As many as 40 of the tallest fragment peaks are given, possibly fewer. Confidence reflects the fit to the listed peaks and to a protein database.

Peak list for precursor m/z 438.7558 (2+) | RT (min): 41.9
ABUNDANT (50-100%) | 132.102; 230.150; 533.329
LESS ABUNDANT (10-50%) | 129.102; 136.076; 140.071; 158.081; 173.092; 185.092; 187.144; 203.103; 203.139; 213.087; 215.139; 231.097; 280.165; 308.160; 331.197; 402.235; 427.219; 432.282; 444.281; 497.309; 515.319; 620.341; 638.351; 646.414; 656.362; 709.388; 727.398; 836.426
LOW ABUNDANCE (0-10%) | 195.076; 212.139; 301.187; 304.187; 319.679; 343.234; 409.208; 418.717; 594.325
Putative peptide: ETLTKTAL
P(correct): 99%
Calculated mass: 875.4964 Da
Error: +0.7 ppm
Intensity explained: 66%
Backbone bonds with an ion: 6 of 7
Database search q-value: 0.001
Taxon: Homo sapiens
Observed mass: 875.497 Da
Residues whose order the peaks leave open: E1-T2
Interpreted peaks: 132.10 y1 +L; 203.14 y2 +A; 304.19 y3 +T; 432.28 y4 +K; 533.33 y5 +T; 646.41 y6 +L; 231.10 b2 +ET; 515.32 y5-H2O; 213.09 b2-H2O; 427.22 b4-H2O; 656.36 b6-H2O; 727.40 b7-H2O; 203.10 a2; 173.09 internal TA; 187.14 internal TL-CO; 212.14 internal TK-H2O; 215.14 internal TL; 230.15 internal TK; 301.19 internal KTA; 331.20 internal TKT; 343.23 internal LTK; 402.24 internal TKTA; 444.28 internal TLTK

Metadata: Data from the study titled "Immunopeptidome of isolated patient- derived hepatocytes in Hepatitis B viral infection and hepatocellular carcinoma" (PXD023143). The sample is from Homo sapiens. The sample: extract: HLA-I bound peptides (immunoprecipitation). Was there a digestion step? No, the peptides were measured without protease treatment. Acquisition details: instrument Orbitrap Fusion Lumos, fragmentation HCD.